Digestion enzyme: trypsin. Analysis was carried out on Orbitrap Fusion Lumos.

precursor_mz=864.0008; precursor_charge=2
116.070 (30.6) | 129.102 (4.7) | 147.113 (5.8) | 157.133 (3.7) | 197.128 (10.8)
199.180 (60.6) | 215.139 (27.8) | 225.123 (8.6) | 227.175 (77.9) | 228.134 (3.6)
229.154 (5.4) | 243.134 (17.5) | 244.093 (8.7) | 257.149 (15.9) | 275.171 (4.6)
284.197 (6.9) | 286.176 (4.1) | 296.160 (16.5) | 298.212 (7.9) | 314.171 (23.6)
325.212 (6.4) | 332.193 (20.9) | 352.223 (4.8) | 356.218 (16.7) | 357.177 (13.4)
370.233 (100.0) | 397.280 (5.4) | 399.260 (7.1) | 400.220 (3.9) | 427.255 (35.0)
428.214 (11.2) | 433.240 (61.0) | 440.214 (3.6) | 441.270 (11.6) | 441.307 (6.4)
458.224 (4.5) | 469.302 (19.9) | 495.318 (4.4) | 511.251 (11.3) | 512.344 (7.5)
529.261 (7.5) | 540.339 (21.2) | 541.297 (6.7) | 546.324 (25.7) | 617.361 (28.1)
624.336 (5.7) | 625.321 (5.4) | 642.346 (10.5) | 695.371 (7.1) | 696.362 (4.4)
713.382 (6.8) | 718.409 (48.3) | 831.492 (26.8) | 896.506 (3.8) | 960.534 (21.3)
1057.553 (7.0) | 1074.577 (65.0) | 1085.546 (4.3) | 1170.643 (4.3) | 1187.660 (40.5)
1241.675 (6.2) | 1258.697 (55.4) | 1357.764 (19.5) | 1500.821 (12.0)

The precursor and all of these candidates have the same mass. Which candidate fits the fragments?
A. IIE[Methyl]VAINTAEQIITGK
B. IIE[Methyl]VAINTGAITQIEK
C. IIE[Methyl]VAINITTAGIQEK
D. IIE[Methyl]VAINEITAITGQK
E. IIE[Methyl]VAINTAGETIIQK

D: IIE[Methyl]VAINEITAITGQK.

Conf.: 90%
Annotated peaks: 370.233 b3, 227.175 b2, 1074.577 y10, 433.240 y4, 199.180 a2, 1258.697 y12, 718.409 y7, 1187.660 y11, 427.255 internal-IE[Methyl]VA, 617.361 y6, 215.139 internal-IT, 831.492 y8, 546.324 y5, 314.171 internal-E[Methyl]VA, 960.534 y9, 540.339 b5, 332.193 y3, 469.302 b4, 1357.764 y13, 243.134 internal-E[Methyl]V, 356.218 internal-IE[Methyl]V, 296.160 internal-E[Methyl]VA-H2O, 257.149 internal-IE[Methyl], 357.177 internal-INE, 1500.821 y14, 428.214 internal-AINE, 197.128 internal-IT-H2O, 244.093 internal-NE, 225.123 internal-E[Methyl]V-H2O, 512.344 a5, 399.260 internal-ITAI, 1057.553 y10-NH3, 284.197 internal-VAI, 441.307 a4, 1241.675 y12-NH3, 147.113 y1, 229.154 internal-IE[Methyl]-CO, 352.223 b3-H2O, 129.102 y1-H2O, 275.171 y2, 458.224 internal-NEIT, 1170.643 y11-NH3, 286.176 internal-ITA, 400.220 internal-ITGQ, 896.506 b8, 228.134 internal-IN